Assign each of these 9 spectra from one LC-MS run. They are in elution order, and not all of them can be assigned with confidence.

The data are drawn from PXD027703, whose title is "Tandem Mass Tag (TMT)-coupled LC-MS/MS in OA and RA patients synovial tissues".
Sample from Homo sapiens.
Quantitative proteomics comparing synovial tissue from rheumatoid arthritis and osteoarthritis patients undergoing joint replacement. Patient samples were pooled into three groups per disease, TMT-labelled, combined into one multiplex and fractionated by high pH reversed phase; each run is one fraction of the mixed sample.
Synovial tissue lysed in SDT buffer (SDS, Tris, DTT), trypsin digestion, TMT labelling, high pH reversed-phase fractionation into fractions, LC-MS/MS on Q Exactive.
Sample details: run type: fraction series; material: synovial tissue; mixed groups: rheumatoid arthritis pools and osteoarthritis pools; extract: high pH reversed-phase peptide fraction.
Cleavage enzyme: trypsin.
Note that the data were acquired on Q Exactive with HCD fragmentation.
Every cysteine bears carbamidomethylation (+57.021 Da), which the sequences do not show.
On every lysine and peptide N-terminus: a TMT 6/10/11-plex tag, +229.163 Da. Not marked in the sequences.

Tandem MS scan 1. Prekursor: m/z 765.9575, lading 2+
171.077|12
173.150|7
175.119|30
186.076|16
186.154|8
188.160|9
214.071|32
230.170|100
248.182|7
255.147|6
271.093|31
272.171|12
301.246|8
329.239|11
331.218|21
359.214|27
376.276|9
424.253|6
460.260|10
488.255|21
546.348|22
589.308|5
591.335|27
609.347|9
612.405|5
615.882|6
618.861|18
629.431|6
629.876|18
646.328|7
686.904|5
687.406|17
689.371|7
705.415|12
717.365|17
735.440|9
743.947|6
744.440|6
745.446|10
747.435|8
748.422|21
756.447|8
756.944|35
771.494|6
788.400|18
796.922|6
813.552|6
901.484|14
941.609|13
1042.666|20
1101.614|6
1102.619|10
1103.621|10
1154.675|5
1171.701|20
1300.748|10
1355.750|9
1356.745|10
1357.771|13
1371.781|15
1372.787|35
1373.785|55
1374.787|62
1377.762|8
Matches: {"EETGAALKPR picked at isotope +1": 0.99}
Molecular formula: C61[13C]8H118N16[15N]2O20 | Calculated mass: 1528.8979 Da
Peaks accounted for:
175.119,y1
230.170,cleaved tag
255.147,y2-NH3
272.171,y2
331.218,a1
359.214,b1
460.260,a2
488.255,b2
589.308,b3
612.405,y3-NH3
629.431,y3
629.876,b8(2+)
646.328,b4
689.371,a5
717.365,b5
756.447,prec-H2O(2+)
756.944,prec-NH3(2+)
788.400,b6
813.552,y5
901.484,b7
941.609,y7
1042.666,y8
1154.675,y9-NH3
1171.701,y9

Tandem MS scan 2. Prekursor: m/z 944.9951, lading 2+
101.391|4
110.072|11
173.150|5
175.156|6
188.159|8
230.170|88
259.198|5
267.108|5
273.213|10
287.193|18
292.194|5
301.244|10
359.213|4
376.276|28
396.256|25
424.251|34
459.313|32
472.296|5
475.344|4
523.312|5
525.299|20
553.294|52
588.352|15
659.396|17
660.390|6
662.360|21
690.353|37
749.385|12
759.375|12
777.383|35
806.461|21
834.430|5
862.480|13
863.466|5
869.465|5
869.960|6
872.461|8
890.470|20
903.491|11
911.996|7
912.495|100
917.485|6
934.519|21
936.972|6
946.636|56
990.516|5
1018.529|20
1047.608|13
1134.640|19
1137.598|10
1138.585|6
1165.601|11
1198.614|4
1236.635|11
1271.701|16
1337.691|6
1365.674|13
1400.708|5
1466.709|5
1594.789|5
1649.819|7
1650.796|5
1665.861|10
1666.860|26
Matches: {"GHEHSIQFAEM(ox)K picked at isotope +1": 0.99}
Molecular formula: C77[13C]8H132N20[15N]2O24S | Calculated mass: 1886.9715 Da
Peaks accounted for:
110.072,immonium H
230.170,cleaved tag
259.198,a1
287.193,b1
376.276,y1
396.256,a2
424.251,b2
459.313,y2-CH4SO
523.312,y2
525.299,a3
553.294,b3
659.396,y4-CH4SO
662.360,a4
690.353,b4
759.375,b5-H2O
777.383,b5
806.461,y5-CH4SO
862.480,a6
872.461,b6-H2O
890.470,b6
912.495,prec-CH4SO(2+)
934.519,y6-CH4SO
1018.529,b7
1047.608,y7-CH4SO
1134.640,y8-CH4SO
1137.598,a8
1165.601,b8
1236.635,b9
1271.701,y9-CH4SO
1337.691,a10
1365.674,b10

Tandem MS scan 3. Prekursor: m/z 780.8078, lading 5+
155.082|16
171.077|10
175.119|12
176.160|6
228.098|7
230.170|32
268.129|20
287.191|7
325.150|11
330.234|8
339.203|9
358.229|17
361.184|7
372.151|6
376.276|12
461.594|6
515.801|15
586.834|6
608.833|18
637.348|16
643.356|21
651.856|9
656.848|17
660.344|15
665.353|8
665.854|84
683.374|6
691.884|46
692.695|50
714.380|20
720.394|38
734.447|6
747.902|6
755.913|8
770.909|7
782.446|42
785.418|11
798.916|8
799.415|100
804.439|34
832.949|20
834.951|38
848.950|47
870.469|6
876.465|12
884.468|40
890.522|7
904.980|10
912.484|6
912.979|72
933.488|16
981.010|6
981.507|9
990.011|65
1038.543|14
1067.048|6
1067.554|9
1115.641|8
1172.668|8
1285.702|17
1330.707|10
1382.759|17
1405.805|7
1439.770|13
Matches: {"GAP(ox)GEKGEGGP(ox)P(ox)GVAGPP(ox)GGSGPAGPP(ox)GP(ox)QGVKGER": 0.65}
Peaks accounted for:
155.082,internal-GP
171.077,internal-P(ox)G
175.119,y1
228.098,internal-GGP(ox)
230.170,cleaved tag
268.129,internal-GPP(ox)
287.191,b1
325.150,internal-GPP(ox)G
330.234,a2
358.229,b2
361.184,y3
372.151,internal-P(ox)GGSG
461.594,y11(3+)
586.834,y9(2+)
643.356,y10(2+)
660.344,y19(3+)
683.374,y11-NH3(2+)
691.884,y11(2+)
692.695,y20(3+)
714.380,b11(2+)
720.394,y12(2+)
755.913,y13(2+)
770.909,b12(2+)
799.415,b13(2+)
804.439,y14(2+)
832.949,y15(2+)
848.950,b14(2+)
876.465,y16(2+)
884.468,b15(2+)
904.980,y17(2+)
912.979,b16(2+)
933.488,y18(2+)
981.010,y19-H2O(2+)
981.507,y19-NH3(2+)
990.011,y19(2+)
1038.543,y20(2+)
1067.048,y21(2+)
1067.554,y21(2+) 13C
1115.641,y8
1172.668,y9
1285.702,y10
1382.759,y11
1439.770,y12

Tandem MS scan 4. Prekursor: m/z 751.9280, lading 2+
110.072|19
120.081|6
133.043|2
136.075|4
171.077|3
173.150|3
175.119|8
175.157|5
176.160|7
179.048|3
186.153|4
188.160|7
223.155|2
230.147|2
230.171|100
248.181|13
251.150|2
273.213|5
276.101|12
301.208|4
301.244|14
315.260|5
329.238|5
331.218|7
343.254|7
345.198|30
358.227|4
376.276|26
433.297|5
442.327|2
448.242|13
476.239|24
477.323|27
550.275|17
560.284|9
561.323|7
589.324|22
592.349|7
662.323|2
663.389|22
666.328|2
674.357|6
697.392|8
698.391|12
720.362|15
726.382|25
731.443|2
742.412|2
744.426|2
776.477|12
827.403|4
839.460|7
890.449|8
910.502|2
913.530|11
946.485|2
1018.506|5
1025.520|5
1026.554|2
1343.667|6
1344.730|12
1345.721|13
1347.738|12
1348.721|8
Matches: {"DMIHIADTK picked at isotope +1": 0.99}
Molecular formula: C60[13C]8H114N14[15N]2O19S | Calculated mass: 1500.8376 Da
Peaks accounted for:
110.072,immonium H
223.155,internal-IH-CO
230.171,cleaved tag
251.150,internal-IH
345.198,b1
376.276,y1
448.242,a2
476.239,b2
477.323,y2
561.323,a3
589.324,b3
592.349,y3
663.389,y4
698.391,a4
726.382,b4
742.412,prec-H2O(2+)
776.477,y5
839.460,b5
910.502,b6
913.530,y6
1025.520,b7

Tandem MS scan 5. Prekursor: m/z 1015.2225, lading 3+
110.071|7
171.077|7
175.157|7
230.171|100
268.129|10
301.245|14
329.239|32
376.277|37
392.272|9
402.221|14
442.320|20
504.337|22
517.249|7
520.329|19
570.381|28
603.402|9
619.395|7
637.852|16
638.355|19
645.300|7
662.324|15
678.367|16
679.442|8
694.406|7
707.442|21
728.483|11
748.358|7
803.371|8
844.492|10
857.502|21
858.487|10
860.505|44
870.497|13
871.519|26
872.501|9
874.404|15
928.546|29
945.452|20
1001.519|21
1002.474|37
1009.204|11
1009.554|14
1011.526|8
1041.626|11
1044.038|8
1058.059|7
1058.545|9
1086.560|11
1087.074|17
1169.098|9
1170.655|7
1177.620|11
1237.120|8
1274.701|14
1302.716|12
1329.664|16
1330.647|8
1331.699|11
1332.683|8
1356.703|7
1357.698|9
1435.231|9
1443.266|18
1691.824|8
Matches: {"VLQHYQESDKGEELGPGNVQK picked at isotope +1": 0.99}
Molecular formula: C125[13C]12H219N32[15N]3O42 | Calculated mass: 3041.6390 Da
Peaks accounted for:
110.071,immonium H
230.171,cleaved tag
301.245,a1
329.239,b1
376.277,y1
442.320,b2
504.337,y2
570.381,b3
603.402,y3
679.442,a4
707.442,b4
857.502,y12(2+)
870.497,b5
871.519,y6
928.546,y7
1001.519,b13(2+)
1009.204,prec-NH3(3+)
1041.626,y8
1058.059,b14(2+)
1086.560,b15(2+)
1087.074,y16(2+)
1170.655,y9
1237.120,y18(2+)
1329.664,b9
1357.698,y20(2+)

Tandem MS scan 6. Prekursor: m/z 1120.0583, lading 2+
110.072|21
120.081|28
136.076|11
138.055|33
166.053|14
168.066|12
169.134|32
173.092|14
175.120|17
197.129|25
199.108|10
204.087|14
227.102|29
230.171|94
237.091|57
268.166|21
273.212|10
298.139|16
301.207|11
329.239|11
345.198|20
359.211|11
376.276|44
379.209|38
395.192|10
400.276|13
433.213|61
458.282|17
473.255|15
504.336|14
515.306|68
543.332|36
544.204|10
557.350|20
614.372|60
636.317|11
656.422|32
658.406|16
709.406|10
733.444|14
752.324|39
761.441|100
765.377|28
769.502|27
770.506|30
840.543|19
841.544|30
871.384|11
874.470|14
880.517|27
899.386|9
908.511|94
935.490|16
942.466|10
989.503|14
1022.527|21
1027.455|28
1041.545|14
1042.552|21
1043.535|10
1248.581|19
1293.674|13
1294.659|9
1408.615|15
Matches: {"AVDVFFPPEAQNDFPVAM(ox)": 0.99}
Molecular formula: C101[13C]4H152N21[15N]O30S | Calculated mass: 2238.0870 Da
Peaks accounted for:
120.081,immonium F
166.053,y1
173.092,y2-CH4SO
230.171,cleaved tag
237.091,y2
268.166,internal-PVA
273.212,a1
298.139,internal-PEA
301.207,b1
395.192,internal-PPEA
400.276,b2
433.213,y4
515.306,b3
614.372,b4
733.444,a5
761.441,b5
880.517,a6
908.511,b6

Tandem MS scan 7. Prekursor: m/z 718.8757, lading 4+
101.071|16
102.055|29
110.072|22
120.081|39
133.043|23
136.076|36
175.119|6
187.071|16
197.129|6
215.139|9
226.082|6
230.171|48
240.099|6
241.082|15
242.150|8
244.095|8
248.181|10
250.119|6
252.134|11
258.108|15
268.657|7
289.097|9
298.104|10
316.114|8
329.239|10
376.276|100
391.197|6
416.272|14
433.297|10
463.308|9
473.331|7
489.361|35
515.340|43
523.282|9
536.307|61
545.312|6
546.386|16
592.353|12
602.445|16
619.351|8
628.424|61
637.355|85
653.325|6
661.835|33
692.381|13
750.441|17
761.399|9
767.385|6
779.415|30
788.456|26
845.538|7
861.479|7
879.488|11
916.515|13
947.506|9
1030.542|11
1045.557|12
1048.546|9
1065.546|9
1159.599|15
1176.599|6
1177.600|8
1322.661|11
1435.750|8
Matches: {"VSVLCQENYLIQEGEEITCK picked at isotope +2": 0.65, "VSVLCQENYLIQ(deam)EGEEITCK picked at isotope +1": 0.35}
Peaks accounted for for the leading candidate:
101.071,immonium Q
102.055,immonium E
133.043,immonium C(cam)
136.076,immonium Y
187.071,internal-EG
197.129,internal-IT-H2O
215.139,internal-IT
226.082,internal-EN-H2O
230.171,cleaved tag
240.099,internal-QE-H2O
242.150,internal-IQ
244.095,internal-EN
258.108,internal-QE
268.657,y2(2+)
289.097,internal-CQ
298.104,internal-EGE-H2O
316.114,internal-EGE
329.239,b1
376.276,y1
391.197,internal-NYL
416.272,b2
515.340,b3
536.307,y2
619.351,y3-H2O
628.424,b4
637.355,y3
661.835,y9(2+)
750.441,y4
788.456,b5
861.479,y5-H2O
879.488,y5
916.515,b6
1045.557,b7
1065.546,y7
1159.599,b8
1322.661,b9
1435.750,b10

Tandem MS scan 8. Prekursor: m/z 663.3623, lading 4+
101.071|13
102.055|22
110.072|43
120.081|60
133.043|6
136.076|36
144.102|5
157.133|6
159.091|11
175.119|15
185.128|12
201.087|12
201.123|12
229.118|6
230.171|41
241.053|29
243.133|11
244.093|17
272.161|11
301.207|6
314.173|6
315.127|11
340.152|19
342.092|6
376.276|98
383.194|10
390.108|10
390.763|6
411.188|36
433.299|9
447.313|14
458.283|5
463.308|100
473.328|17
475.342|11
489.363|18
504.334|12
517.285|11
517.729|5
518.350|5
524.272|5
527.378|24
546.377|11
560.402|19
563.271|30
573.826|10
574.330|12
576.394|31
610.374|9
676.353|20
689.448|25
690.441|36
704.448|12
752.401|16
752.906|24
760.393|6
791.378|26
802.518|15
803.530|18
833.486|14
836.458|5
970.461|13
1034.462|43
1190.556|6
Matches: {"AM(ox)DLDQDVLSALAEVEQLSK picked at isotope +1": 0.99}
Molecular formula: C108[13C]8H195N25[15N]2O40S | Calculated mass: 2648.3984 Da
Peaks accounted for:
101.071,immonium Q
102.055,immonium E
230.171,cleaved tag
272.161,internal-LSA
301.207,b1
314.173,internal-LAE
376.276,y1
463.308,y2
563.271,b3
576.394,y3
676.353,b4
704.448,y4
791.378,b5
833.486,y5
970.461,b7-CH4SO
1034.462,b7

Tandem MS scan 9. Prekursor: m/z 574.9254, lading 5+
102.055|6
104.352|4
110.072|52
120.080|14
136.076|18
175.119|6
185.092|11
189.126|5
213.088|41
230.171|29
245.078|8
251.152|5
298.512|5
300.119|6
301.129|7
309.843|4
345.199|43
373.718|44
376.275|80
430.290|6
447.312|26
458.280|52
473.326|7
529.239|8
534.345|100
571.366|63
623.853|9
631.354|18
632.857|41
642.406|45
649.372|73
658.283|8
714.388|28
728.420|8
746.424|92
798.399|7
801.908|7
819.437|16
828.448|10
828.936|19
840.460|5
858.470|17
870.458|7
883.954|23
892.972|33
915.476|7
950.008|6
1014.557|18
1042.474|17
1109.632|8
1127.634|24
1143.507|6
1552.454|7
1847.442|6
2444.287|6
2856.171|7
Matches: {"DILATN(deam)GVIHYIDELLIPDSAK picked at isotope +1": 0.90}
Molecular formula: C125[13C]8H215N27[15N]2O40 | Calculated mass: 2868.5890 Da
Peaks accounted for:
102.055,immonium E
110.072,immonium H
136.076,immonium Y
185.092,internal-PD-CO
213.088,internal-PD
230.171,cleaved tag
245.078,internal-DE
251.152,internal-IH
300.119,internal-PDS
301.129,internal-HY
345.199,b1
373.718,y5(2+)
376.275,y1
430.290,a2
447.312,y2
458.280,b2
529.239,internal-HYID
534.345,y3
571.366,b3
623.853,b10-H2O(2+)
631.354,y4-H2O
632.857,b10(2+)
642.406,b4
649.372,y4
714.388,b11(2+)
728.420,y5-H2O
746.424,y5
819.437,b13-H2O(2+)
828.448,b13(2+)
840.460,b6-H2O
858.470,b6
883.954,b14-H2O(2+)
892.972,b14(2+)
1014.557,b8
1109.632,b9-H2O
1127.634,b9